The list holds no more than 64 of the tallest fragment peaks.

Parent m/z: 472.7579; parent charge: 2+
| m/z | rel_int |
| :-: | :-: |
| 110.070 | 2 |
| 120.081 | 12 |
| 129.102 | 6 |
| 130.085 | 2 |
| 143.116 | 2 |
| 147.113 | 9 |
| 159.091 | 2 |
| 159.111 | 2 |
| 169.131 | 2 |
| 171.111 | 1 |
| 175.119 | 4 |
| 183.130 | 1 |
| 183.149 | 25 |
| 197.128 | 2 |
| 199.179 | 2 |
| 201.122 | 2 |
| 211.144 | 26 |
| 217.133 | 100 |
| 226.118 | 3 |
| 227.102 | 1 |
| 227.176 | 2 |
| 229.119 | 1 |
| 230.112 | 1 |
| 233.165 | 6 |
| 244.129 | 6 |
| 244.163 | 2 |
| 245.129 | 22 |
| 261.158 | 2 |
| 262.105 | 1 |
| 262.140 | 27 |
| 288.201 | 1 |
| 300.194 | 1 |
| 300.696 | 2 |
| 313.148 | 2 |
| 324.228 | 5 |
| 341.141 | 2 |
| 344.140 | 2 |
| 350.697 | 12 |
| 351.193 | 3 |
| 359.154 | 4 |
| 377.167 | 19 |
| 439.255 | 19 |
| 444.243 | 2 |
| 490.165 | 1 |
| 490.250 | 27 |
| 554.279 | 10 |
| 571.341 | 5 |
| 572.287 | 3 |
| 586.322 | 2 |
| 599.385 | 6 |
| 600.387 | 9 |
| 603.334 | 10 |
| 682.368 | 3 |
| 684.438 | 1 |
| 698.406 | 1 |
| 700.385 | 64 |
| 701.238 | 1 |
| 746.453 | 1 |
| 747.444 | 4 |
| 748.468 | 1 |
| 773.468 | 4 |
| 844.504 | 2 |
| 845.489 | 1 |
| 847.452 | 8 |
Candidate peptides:
* PFPIIDDK | 0.99
Formula: C45H69N9O13
Monoisotopic mass: 943.5015 Da
Share of listed intensity explained: 81%
Backbone bonds with an ion: 7 of 7
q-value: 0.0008
Fragment assignments: y(1) +K = 147.11 | y(2) +D = 262.14 | y(3) +D = 377.17 | y(4) +I = 490.25 | y(5) +I = 603.33 | y(6) +P = 700.39 | y(6) 2+ = 350.70 | y(7) +F = 847.45 | b(2) +PF = 245.13 | y(1)-H2O = 129.10 | y(1)-NH3 = 130.09 | y(2)-H2O = 244.13 | y(3)-H2O = 359.15 | a(2) = 217.13 | int. PI-CO = 183.15 | int. II-CO = 199.18 | int. ID-CO = 201.12 | int. PI = 211.14 | int. II = 227.18 | int. ID = 229.12 | int. PII = 324.23 | int. PIID = 439.26 | int. PIIDD = 554.28 | imm. F = 120.08

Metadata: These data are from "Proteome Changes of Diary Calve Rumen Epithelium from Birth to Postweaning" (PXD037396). Taxonomy: Bos taurus. Recorded for this sample: strain: Holstein; material: rumen epithelium. Digestion: trypsin. Tandem mass spectra were obtained on Q Exactive HF by means of HCD fragmentation.